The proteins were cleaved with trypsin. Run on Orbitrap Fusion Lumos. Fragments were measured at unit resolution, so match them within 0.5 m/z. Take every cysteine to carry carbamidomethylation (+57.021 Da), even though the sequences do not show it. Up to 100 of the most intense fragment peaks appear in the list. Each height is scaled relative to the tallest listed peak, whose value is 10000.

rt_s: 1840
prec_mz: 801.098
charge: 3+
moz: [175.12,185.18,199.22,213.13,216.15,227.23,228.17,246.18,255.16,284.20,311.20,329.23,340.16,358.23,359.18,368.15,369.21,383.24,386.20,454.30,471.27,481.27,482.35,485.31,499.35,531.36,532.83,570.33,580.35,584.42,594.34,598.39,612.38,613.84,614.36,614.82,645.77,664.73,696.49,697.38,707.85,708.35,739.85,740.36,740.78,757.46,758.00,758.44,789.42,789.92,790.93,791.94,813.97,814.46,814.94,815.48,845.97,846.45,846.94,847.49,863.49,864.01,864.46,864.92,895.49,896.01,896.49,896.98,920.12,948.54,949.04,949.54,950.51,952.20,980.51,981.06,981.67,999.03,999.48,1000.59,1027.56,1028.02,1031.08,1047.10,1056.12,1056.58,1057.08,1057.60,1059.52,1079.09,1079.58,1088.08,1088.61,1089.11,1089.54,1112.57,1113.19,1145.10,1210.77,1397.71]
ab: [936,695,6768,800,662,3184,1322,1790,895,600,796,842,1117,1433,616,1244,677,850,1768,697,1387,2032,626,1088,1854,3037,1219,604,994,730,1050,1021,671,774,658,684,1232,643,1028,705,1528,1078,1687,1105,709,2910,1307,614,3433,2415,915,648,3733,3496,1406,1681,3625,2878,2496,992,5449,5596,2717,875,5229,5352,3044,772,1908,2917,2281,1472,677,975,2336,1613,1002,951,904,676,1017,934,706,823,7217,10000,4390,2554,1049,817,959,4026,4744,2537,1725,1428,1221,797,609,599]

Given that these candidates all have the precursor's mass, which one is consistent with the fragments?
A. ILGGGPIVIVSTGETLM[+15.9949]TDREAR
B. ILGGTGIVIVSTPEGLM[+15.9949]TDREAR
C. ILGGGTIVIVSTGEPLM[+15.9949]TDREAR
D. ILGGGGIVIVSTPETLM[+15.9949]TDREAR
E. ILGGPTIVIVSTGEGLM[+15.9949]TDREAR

ILGGTGIVIVSTPEGLM[+15.9949]TDREAR, choice B. b and y ions matched to peaks: 12 for A, 19 for B, 17 for C, 8 for D and 10 for E.

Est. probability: 99%
What each peak is: y1 = 175.12 | a2 = 199.22 | b2 = 227.23 | y2 = 246.18 | b3 = 284.20 | y3-NH3 = 358.23 | a6 = 471.27 | b6-H2O = 481.27 | b6-H2O 13C = 482.35 | b6 = 499.35 | y4 = 531.36 | y9^2+ = 532.83 | a7 = 584.42 | b7-H2O = 594.34 | b7 = 612.38 | y11^2+ = 645.77 | y12^2+ = 696.49 | y13^2+ = 739.85 | y14^2+ = 789.42 | y15^2+ = 845.97 | y16^2+ = 895.49 | y17^2+ = 952.20 | y18^2+ = 980.51 | y19^2+ = 1031.08 | y20^2+ = 1059.52 | y21^2+ = 1088.08